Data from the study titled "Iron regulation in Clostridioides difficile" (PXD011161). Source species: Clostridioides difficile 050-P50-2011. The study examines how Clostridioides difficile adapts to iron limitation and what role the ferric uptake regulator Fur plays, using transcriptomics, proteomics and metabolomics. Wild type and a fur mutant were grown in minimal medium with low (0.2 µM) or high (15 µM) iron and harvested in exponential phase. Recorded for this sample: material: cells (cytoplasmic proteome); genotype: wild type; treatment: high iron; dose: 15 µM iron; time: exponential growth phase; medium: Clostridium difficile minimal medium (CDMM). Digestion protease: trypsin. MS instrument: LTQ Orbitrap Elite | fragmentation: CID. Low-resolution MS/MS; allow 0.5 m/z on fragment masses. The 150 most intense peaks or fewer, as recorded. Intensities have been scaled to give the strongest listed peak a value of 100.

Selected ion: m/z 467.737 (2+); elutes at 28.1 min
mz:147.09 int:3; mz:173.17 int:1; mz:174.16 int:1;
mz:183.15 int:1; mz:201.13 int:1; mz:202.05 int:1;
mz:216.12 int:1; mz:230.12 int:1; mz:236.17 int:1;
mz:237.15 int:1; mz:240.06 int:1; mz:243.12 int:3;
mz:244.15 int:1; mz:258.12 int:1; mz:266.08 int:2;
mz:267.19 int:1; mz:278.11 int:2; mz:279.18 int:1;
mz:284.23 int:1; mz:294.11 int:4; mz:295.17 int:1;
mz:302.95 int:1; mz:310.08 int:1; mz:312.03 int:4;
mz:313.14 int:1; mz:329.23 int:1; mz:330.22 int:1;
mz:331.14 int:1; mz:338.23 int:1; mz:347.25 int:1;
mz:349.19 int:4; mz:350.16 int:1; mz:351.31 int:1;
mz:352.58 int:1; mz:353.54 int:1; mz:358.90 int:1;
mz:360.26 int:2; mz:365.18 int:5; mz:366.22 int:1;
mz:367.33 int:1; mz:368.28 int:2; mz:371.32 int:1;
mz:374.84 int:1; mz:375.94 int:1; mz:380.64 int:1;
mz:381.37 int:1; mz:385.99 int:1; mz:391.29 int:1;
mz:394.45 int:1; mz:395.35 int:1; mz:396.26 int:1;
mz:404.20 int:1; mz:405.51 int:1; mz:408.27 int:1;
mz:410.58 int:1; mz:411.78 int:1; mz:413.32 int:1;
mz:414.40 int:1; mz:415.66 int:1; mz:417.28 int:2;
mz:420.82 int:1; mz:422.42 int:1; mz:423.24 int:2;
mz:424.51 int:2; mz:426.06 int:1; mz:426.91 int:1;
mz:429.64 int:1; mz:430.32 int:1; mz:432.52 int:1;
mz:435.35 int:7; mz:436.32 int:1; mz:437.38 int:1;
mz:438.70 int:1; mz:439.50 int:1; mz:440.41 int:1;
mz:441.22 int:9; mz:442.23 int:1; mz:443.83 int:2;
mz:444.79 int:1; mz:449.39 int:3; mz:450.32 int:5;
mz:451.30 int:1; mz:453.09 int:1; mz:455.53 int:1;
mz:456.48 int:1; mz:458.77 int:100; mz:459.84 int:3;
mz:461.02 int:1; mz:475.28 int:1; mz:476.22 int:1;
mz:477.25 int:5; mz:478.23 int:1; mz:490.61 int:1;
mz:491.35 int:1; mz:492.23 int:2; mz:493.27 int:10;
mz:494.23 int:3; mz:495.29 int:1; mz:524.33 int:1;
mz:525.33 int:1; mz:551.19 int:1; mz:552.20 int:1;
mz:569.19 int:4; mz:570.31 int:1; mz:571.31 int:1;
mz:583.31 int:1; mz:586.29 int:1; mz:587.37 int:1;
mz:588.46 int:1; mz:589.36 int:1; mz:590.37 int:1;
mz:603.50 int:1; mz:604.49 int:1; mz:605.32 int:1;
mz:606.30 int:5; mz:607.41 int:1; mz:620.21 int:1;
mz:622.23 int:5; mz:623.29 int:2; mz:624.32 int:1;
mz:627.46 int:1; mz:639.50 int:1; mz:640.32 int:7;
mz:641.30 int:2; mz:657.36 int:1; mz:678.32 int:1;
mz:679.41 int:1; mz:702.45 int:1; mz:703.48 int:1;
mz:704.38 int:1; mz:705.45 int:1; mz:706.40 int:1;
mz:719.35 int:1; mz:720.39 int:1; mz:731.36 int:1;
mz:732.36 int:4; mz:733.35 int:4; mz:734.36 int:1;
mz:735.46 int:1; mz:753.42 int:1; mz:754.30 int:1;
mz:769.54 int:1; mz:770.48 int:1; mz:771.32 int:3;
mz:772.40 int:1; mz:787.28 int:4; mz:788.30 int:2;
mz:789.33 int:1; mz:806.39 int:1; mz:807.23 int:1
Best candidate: QSLEQAMK
Certainty: almost certain
PTMs: none
Molecular formula: C38H67N11O14S
Calculated mass: 933.4590 Da
Matched intensity: 54%
Cleavages seen: 5 of 7
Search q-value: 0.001
Residues whose order the peaks leave open: Q1-L3
Peaks accounted for:
y1 147.09
y2 278.11
y3 349.19
y4 477.25
y5 606.30
b3-NH3 312.03
b4-NH3 441.22
b5-NH3 569.19
b6-NH3 640.32
b7-NH3 771.32
p-H2O++ 458.77
y3 isotope 350.16
b4-NH3 isotope 442.23
y4 isotope 478.23
b5-NH3 isotope 570.31
y5 isotope 607.41
b6-NH3 isotope 641.30
b7-NH3 isotope 772.40